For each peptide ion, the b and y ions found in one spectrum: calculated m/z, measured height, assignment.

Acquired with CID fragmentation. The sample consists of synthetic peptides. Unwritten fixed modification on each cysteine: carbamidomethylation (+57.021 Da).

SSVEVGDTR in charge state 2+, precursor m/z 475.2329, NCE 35
	175.0713; I=62 <b(2)>
	175.1190; I=62 <y(1)>
	274.1397; I=63 <b(3)>
	274.1454; I=63 <y(5)²⁺>
	276.1666; I=58 <y(2)>
	338.6667; I=2 <y(6)²⁺>
	388.2009; I=403 <y(7)²⁺>
	391.1936; I=76 <y(3)>
	403.1823; I=258 <b(4)>
	431.7169; I=26 <y(8)²⁺>
	448.2150; I=1000 <y(4)>
	502.2508; I=352 <b(5)>
	547.2834; I=472 <y(5)>
	559.2722; I=45 <b(6)>
	674.2991; I=39 <b(7)>
	676.3260; I=520 <y(6)>
	775.3469; I=178 <b(8)>
	775.3945; I=178 <y(7)>
	862.4265; I=2 <y(8)>

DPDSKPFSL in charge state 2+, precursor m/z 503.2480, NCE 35
	213.0870; I=375 <b(2)>
	219.1339; I=347 <y(2)>
	272.1241; I=1 <b(5)²⁺>
	296.1787; I=1 <y(5)²⁺>
	328.1139; I=495 <b(3)>
	366.2024; I=28 <y(3)>
	394.1847; I=23 <b(7)²⁺>
	397.2082; I=179 <y(7)²⁺>
	415.1460; I=474 <b(4)>
	437.7007; I=338 <b(8)²⁺>
	445.7346; I=748 <y(8)²⁺>
	463.2551; I=581 <y(4)>
	543.2409; I=271 <b(5)>
	591.3501; I=425 <y(5)>
	640.2937; I=13 <b(6)>
	678.3821; I=740 <y(6)>
	787.3621; I=442 <b(7)>
	793.4091; I=1000 <y(7)>
	874.3941; I=459 <b(8)>
	890.4618; I=8 <y(8)>

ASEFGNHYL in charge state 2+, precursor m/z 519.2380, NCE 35
	159.0764; I=76 <b(2)>
	273.6372; I=1 <y(4)²⁺>
	288.1190; I=159 <b(3)>
	295.1652; I=75 <y(2)>
	302.1479; I=26 <y(5)²⁺>
	372.1590; I=16 <b(7)²⁺>
	375.6821; I=29 <y(6)²⁺>
	432.2242; I=133 <y(3)>
	435.1874; I=209 <b(4)>
	440.2034; I=473 <y(7)²⁺>
	453.6907; I=212 <b(8)²⁺>
	483.7194; I=222 <y(8)²⁺>
	492.2089; I=74 <b(5)>
	546.2671; I=138 <y(4)>
	603.2885; I=1000 <y(5)>
	606.2518; I=24 <b(6)>
	743.3107; I=77 <b(7)>
	750.3569; I=989 <y(6)>
	879.3995; I=305 <y(7)>
	906.3741; I=138 <b(8)>
	966.4316; I=38 <y(8)>

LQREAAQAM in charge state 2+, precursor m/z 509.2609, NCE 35
	150.0583; I=58 <y(1)>
	221.0954; I=323 <y(2)>
	242.1499; I=72 <b(2)>
	264.1505; I=10 <b(4)²⁺>
	335.1876; I=25 <b(6)²⁺>
	349.1540; I=107 <y(3)>
	388.6896; I=10 <y(7)²⁺>
	398.2510; I=103 <b(3)>
	399.2169; I=279 <b(7)²⁺>
	420.1911; I=74 <y(4)>
	434.7354; I=1000 <b(8)²⁺>
	452.7189; I=78 <y(8)²⁺>
	491.2282; I=131 <y(5)>
	527.2936; I=51 <b(4)>
	598.3307; I=200 <b(5)>
	620.2708; I=30 <y(6)>
	669.3679; I=321 <b(6)>
	776.3719; I=153 <y(7)>
	797.4265; I=764 <b(7)>
	868.4636; I=210 <b(8)>
	904.4305; I=79 <y(8)>

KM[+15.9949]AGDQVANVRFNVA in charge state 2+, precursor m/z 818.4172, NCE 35
	276.1376; I=36 <b(2)>
	303.1663; I=3 <y(3)>
	347.1747; I=22 <b(3)>
	404.1962; I=11 <b(4)>
	409.1973; I=12 <b(8)²⁺>
	410.2272; I=13 <y(7)²⁺>
	450.2347; I=26 <y(4)>
	466.2187; I=5 <b(9)²⁺>
	495.2800; I=9 <y(9)²⁺>
	519.2231; I=404 <b(5)>
	559.3093; I=17 <y(10)²⁺>
	593.8035; I=103 <b(11)²⁺>
	606.3358; I=588 <y(5)>
	645.3335; I=18 <y(12)²⁺>
	647.2817; I=74 <b(6)>
	667.3377; I=75 <b(12)²⁺>
	680.8521; I=23 <y(13)²⁺>
	705.4042; I=237 <y(6)>
	724.3592; I=320 <b(13)²⁺>
	746.3502; I=219 <b(7)>
	754.3698; I=286 <y(14)²⁺>
	773.8934; I=943 <b(14)²⁺>
	819.4471; I=22 <y(7)>
	890.4843; I=919 <y(8)>
	931.4302; I=77 <b(9)>
	989.5527; I=326 <y(9)>
	1030.4987; I=168 <b(10)>
	1117.6113; I=1000 <y(10)>
	1186.5997; I=60 <b(11)>
	1232.6382; I=90 <y(11)>
	1289.6597; I=168 <y(12)>
	1333.6681; I=12 <b(12)>
	1360.6968; I=432 <y(13)>
	1447.7111; I=7 <b(13)>
	1507.7322; I=106 <y(14)>

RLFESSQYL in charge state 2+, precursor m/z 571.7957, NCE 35
	270.1924; I=14 <b(2)>
	273.6554; I=1 <b(4)²⁺>
	295.1652; I=230 <y(2)>
	317.1714; I=1 <b(5)²⁺>
	360.6874; I=1 <b(6)²⁺>
	417.2609; I=32 <b(3)>
	423.2238; I=32 <y(3)>
	424.7167; I=39 <b(7)²⁺>
	506.2484; I=1000 <b(8)²⁺>
	510.2558; I=22 <y(4)>
	546.3035; I=75 <b(4)>
	597.2878; I=34 <y(5)>
	633.3355; I=49 <b(5)>
	720.3675; I=44 <b(6)>
	726.3304; I=20 <y(6)>
	848.4261; I=485 <b(7)>
	873.3989; I=15 <y(7)>
	986.4829; I=1 <y(8)>
	1011.4894; I=135 <b(8)>

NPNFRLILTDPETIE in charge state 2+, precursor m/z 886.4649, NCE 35
	261.1445; I=10 <y(2)>
	326.1459; I=13 <b(3)>
	362.1922; I=19 <y(3)>
	428.2454; I=21 <b(7)²⁺>
	473.2143; I=17 <b(4)>
	491.2348; I=8 <y(4)>
	535.3113; I=5 <b(9)²⁺>
	588.2875; I=414 <y(5)>
	629.3154; I=49 <b(5)>
	641.3511; I=33 <b(11)²⁺>
	650.3614; I=33 <y(11)²⁺>
	703.3145; I=230 <y(6)>
	705.8724; I=70 <b(12)²⁺>
	723.8956; I=13 <y(12)²⁺>
	742.3995; I=85 <b(6)>
	756.3963; I=255 <b(13)²⁺>
	780.9171; I=47 <y(13)²⁺>
	804.3622; I=1000 <y(7)>
	812.9383; I=455 <b(14)²⁺>
	829.4434; I=131 <y(14)²⁺>
	855.4835; I=597 <b(7)>
	917.4462; I=231 <y(8)>
	968.5676; I=412 <b(8)>
	1030.5303; I=48 <y(9)>
	1069.6152; I=496 <b(9)>
	1143.6144; I=27 <y(10)>
	1184.6422; I=695 <b(10)>
	1281.6949; I=12 <b(11)>
	1299.7155; I=28 <y(11)>
	1410.7375; I=61 <b(12)>
	1446.7838; I=35 <y(12)>
	1511.7853; I=32 <b(13)>
	1560.8268; I=4 <y(13)>
	1624.8694; I=4 <b(14)>

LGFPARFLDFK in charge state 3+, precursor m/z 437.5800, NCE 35
	147.1128; I=137 <y(1)>
	171.1128; I=74 <b(2)>
	205.1077; I=24 <y(3)²⁺>
	294.1812; I=454 <y(2)>
	318.1812; I=135 <b(3)>
	335.1840; I=16 <y(5)²⁺>
	395.2239; I=158 <b(7)²⁺>
	409.2082; I=305 <y(3)>
	413.2345; I=10 <y(6)²⁺>
	415.2340; I=194 <b(4)>
	448.7531; I=26 <y(7)²⁺>
	451.7660; I=29 <b(8)²⁺>
	486.2711; I=15 <b(5)>
	497.2794; I=645 <y(8)²⁺>
	509.2794; I=471 <b(9)²⁺>
	522.2922; I=11 <y(4)>
	570.8137; I=584 <y(9)²⁺>
	599.3244; I=1000 <y(10)²⁺>
	642.3722; I=12 <b(6)>
	669.3607; I=2 <y(5)>
	789.4406; I=14 <b(7)>
	825.4617; I=4 <y(6)>

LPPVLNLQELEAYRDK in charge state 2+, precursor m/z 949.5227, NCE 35
	308.1969; I=9 <b(3)>
	407.2653; I=83 <b(4)>
	418.2408; I=41 <y(3)>
	512.2589; I=2 <y(8)²⁺>
	520.3494; I=58 <b(5)>
	576.2882; I=1 <y(9)²⁺>
	581.3042; I=48 <y(4)>
	632.8303; I=4 <y(10)²⁺>
	634.3923; I=56 <b(6)>
	652.3413; I=147 <y(5)>
	689.8517; I=9 <y(11)²⁺>
	746.3937; I=40 <y(12)²⁺>
	747.4763; I=47 <b(7)>
	781.3839; I=93 <y(6)>
	795.9279; I=9 <y(13)²⁺>
	818.9565; I=33 <b(14)²⁺>
	844.4543; I=307 <y(14)²⁺>
	875.5349; I=43 <b(8)>
	876.4700; I=130 <b(15)²⁺>
	892.9807; I=1000 <y(15)²⁺>
	894.4680; I=134 <y(7)>
	1004.5775; I=47 <b(9)>
	1023.5106; I=101 <y(8)>
	1117.6616; I=44 <b(10)>
	1151.5691; I=139 <y(9)>
	1246.7042; I=71 <b(11)>
	1264.6532; I=97 <y(10)>
	1317.7413; I=33 <b(12)>
	1378.6962; I=196 <y(11)>
	1480.8046; I=20 <b(13)>
	1491.7802; I=100 <y(12)>
	1590.8486; I=40 <y(13)>
	1636.9058; I=14 <b(14)>
	1687.9014; I=265 <y(14)>
	1751.9326; I=15 <b(15)>
	1784.9541; I=2 <y(15)>

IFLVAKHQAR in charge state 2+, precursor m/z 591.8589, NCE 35
	175.1190; I=51 <y(1)>
	246.1561; I=52 <y(2)>
	261.1598; I=414 <b(2)>
	320.1879; I=29 <y(5)²⁺>
	336.7258; I=19 <b(6)²⁺>
	355.7065; I=95 <y(6)²⁺>
	374.2146; I=424 <y(3)>
	374.2438; I=424 <b(3)>
	405.2407; I=133 <y(7)²⁺>
	405.2552; I=133 <b(7)²⁺>
	461.7827; I=260 <y(8)²⁺>
	469.2845; I=46 <b(8)²⁺>
	473.3122; I=125 <b(4)>
	511.2736; I=1000 <y(4)>
	535.3169; I=280 <y(9)²⁺>
	544.3494; I=189 <b(5)>
	639.3685; I=358 <y(5)>
	672.4443; I=90 <b(6)>
	710.4056; I=673 <y(6)>
	809.4741; I=392 <y(7)>
	809.5032; I=392 <b(7)>
	922.5581; I=336 <y(8)>
	937.5618; I=127 <b(8)>
	1008.5989; I=70 <b(9)>
	1069.6265; I=9 <y(9)>

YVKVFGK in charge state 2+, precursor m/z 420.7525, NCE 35
	147.1128; I=18 <y(1)>
	204.1343; I=36 <y(2)>
	263.1390; I=182 <b(2)>
	289.6867; I=72 <y(5)²⁺>
	319.1891; I=2 <b(5)²⁺>
	339.2209; I=37 <y(6)²⁺>
	351.2027; I=94 <y(3)>
	391.2340; I=20 <b(3)>
	450.2711; I=227 <y(4)>
	490.3024; I=62 <b(4)>
	578.3661; I=1000 <y(5)>
	637.3708; I=34 <b(5)>
	677.4344; I=100 <y(6)>
	694.3923; I=44 <b(6)>

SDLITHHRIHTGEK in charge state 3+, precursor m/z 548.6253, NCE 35
	167.0921; I=2 <y(3)²⁺>
	203.0663; I=60 <b(2)>
	276.1554; I=11 <y(2)>
	286.1454; I=7 <y(5)²⁺>
	316.1503; I=264 <b(3)>
	333.1768; I=27 <y(3)>
	334.1741; I=8 <b(6)²⁺>
	342.6874; I=8 <y(6)²⁺>
	402.7036; I=12 <b(7)²⁺>
	429.2344; I=51 <b(4)>
	434.2245; I=65 <y(4)>
	480.7541; I=128 <b(8)²⁺>
	530.2820; I=107 <b(5)>
	537.2961; I=376 <b(9)²⁺>
	571.2834; I=46 <y(5)>
	605.8256; I=38 <b(10)²⁺>
	608.3207; I=986 <y(10)²⁺>
	656.3495; I=254 <b(11)²⁺>
	664.8627; I=712 <y(11)²⁺>
	667.3409; I=83 <b(6)>
	684.3675; I=84 <y(6)>
	684.8602; I=84 <b(12)²⁺>
	721.4048; I=1000 <y(12)²⁺>
	749.3815; I=745 <b(13)²⁺>
	778.9182; I=78 <y(13)²⁺>
	804.3999; I=36 <b(7)>
	840.4686; I=21 <y(7)>
	960.5010; I=13 <b(8)>
	977.5275; I=39 <y(8)>
	1073.5851; I=9 <b(9)>
	1114.5864; I=1 <y(9)>
	1215.6342; I=1 <y(10)>

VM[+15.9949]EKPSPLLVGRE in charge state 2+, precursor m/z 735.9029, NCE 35
	247.1111; I=2 <b(2)>
	304.1616; I=8 <y(2)>
	343.7134; I=1 <y(6)²⁺>
	344.6703; I=9 <b(6)²⁺>
	376.1537; I=165 <b(3)>
	449.7388; I=1 <b(8)²⁺>
	460.2514; I=3 <y(4)>
	555.8150; I=3 <b(10)²⁺>
	573.3355; I=109 <y(5)>
	584.3257; I=2 <b(11)²⁺>
	601.3014; I=13 <b(5)>
	662.3763; I=72 <b(12)²⁺>
	688.3334; I=42 <b(6)>
	783.4723; I=295 <y(7)>
	870.5043; I=141 <y(8)>
	898.4703; I=36 <b(8)>
	967.5571; I=1000 <y(9)>
	1011.5543; I=78 <b(9)>
	1095.6521; I=167 <y(10)>
	1110.6228; I=131 <b(10)>
	1167.6442; I=7 <b(11)>
	1224.6947; I=210 <y(11)>
	1323.7454; I=1 <b(12)>
	1371.7301; I=1 <y(12)>